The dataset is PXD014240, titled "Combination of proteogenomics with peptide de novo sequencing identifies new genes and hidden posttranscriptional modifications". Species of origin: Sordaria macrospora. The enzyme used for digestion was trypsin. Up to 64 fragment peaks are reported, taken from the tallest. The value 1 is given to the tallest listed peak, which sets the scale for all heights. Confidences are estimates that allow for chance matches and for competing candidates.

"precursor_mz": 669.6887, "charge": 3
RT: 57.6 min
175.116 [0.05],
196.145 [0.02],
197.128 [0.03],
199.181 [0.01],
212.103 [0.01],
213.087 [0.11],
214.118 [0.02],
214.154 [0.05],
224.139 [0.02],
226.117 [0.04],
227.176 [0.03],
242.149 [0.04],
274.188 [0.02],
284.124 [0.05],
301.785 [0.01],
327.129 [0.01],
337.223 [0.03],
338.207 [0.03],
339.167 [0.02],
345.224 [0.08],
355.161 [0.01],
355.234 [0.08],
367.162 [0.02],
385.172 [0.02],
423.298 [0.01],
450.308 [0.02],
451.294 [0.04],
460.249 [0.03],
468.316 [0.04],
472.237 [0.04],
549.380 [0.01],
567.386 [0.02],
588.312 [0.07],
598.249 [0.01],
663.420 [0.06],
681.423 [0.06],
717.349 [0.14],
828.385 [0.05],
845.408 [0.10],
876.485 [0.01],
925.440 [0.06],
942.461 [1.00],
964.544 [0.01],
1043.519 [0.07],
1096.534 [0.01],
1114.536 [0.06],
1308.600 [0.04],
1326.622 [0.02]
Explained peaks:
- 175.116: y1
- 199.181: int LL-CO
- 212.103: int NP
- 213.087: int PD
- 214.118: int VN
- 214.154: a2
- 224.139: b2-H2O
- 226.117: int PQ
- 227.176: int LL
- 242.149: b2
- 274.188: y2
- 284.124: int PDA
- 327.129: int NPD
- 337.223: b3-H2O
- 338.207: b3-NH3
- 345.224: y3
- 355.161: int PQE
- 355.234: b3
- 385.172: int PDAT
- 450.308: b4-H2O
- 451.294: b4-NH3
- 460.249: y4
- 468.316: b4
- 549.380: b5-H2O
- 567.386: b5
- 588.312: y5
- 598.249: int PQEQD
- 663.420: b6-H2O
- 681.423: b6
- 717.349: y6
- 828.385: y7-NH3
- 845.408: y7
- 876.485: b8-NH3
- 925.440: y8-NH3
- 942.461: y8
- 964.544: b9
- 1043.519: y9
- 1096.534: y10-H2O
- 1114.536: y10
- 1308.600: y12-H2O
- 1326.622: y12
Putative peptide: QLLIVNPDATPQEQDAVR
Match probability: 0.99
Mods: none
Theoretical neutral mass: 2006.0433 Da
Explained intensity: 95%
Bond coverage: 15 of 17
Organism: Sordaria macrospora
Residues whose order the peaks leave open: Q1-L2, P7-D8